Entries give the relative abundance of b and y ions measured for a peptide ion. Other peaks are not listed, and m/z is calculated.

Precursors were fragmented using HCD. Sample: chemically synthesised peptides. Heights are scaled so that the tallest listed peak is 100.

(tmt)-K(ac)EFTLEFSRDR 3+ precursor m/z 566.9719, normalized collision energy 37
175.119, 100.0 y1;
200.642, 1.0 b1^2;
223.627, 3.0 y3^2;
265.163, 10.0 b2^2;
267.143, 7.0 y4^2;
290.146, 13.0 y2;
338.697, 5.0 b3^2;
340.677, 74.0 y5^2;
389.221, 33.0 b4^2;
400.276, 30.0 b1;
405.199, 8.0 y6^2;
445.763, 2.0 b5^2;
446.247, 2.0 y3;
461.741, 11.0 y7^2;
510.284, 1.0 b6^2;
512.265, 8.0 y8^2;
529.318, 76.0 b2;
533.279, 6.0 y4;
585.799, 25.0 y9^2;
650.320, 18.0 y10^2;
676.387, 42.0 b3;
680.347, 11.0 y5;
705.385, 7.0 b9^2;
762.898, 68.0 b10^2;
777.434, 55.0 b4;
809.390, 7.0 y6;
890.518, 14.0 b5;
922.474, 3.0 y7;
1019.561, 17.0 b6;
1023.522, 2.0 y8

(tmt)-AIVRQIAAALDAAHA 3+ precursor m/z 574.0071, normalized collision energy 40
227.114, 25.0 y2;
298.151, 3.0 y3;
301.207, 2.0 b1;
335.234, 3.0 b4^2;
369.188, 2.0 y4;
414.291, 4.0 b2;
455.805, 2.0 b6^2;
491.324, 4.0 b7^2;
513.360, 3.0 b3;
526.843, 10.0 b8^2;
562.361, 18.0 b9^2;
618.903, 7.0 b10^2;
676.417, 100.0 b11^2;
711.935, 29.0 b12^2;
747.454, 9.0 b13^2;
1052.678, 2.0 b8;
1123.715, 2.0 b9;
1351.826, 3.0 b11

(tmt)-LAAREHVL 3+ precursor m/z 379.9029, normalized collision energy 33
132.102, 7.0 y1;
231.170, 3.0 y2;
321.218, 9.0 b4^2;
343.254, 3.0 b1;
385.740, 29.0 b5^2;
414.291, 4.0 b2;
454.269, 100.0 b6^2;
485.328, 2.0 b3;
503.803, 4.0 b7^2;
724.410, 1.0 y6;
770.472, 4.0 b5;
907.531, 1.0 b6

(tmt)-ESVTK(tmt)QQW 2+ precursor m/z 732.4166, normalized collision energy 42
205.097, 9.0 y1;
359.213, 76.0 b1;
446.245, 100.0 b2;
502.313, 28.0 b5^2;
545.313, 68.0 b3;
566.342, 24.0 b6^2;
630.372, 11.0 b7^2;
646.361, 45.0 b4;
818.472, 30.0 y4;
919.520, 29.0 y5;
1018.588, 9.0 y6;
1105.620, 23.0 y7

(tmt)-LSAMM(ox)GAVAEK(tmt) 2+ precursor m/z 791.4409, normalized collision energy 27
343.254, 100.0 b1;
376.276, 68.0 y1;
430.286, 42.0 b2;
501.323, 40.0 b3;
505.318, 33.0 y2;
576.355, 50.0 y3;
632.364, 39.0 b4;
675.424, 26.0 y4;
746.461, 14.0 y5;
779.399, 18.0 b5;
803.482, 41.0 y6;
836.421, 7.0 b6;
907.458, 15.0 b7;
950.518, 10.0 y7;
1006.526, 17.0 b8;
1077.563, 6.0 b9;
1081.558, 10.0 y8;
1152.595, 4.0 y9;
1206.606, 15.0 b10;
1239.627, 21.0 y10

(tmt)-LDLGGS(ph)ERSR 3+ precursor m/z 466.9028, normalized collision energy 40
175.119, 22.0 y1;
209.630, 9.0 y3^2;
262.151, 9.0 y2;
274.151, 8.0 y4^2;
343.254, 15.0 b1;
418.252, 3.0 y3;
458.281, 100.0 b2;
571.365, 9.0 b3;
628.387, 7.0 b4;
685.408, 2.0 b5

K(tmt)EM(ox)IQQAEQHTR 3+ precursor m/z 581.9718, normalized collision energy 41
175.119, 21.0 y1;
207.116, 3.0 y3^2;
276.167, 12.0 y2;
317.675, 25.0 b3^2;
413.226, 13.0 y3;
487.308, 100.0 b2;
541.284, 20.0 y4;
634.343, 44.0 b3;
670.327, 17.0 y5;
741.364, 34.0 y6;
747.427, 9.0 b4;
869.422, 32.0 y7;
875.486, 4.0 b5;
997.481, 20.0 y8;
1110.565, 6.0 y9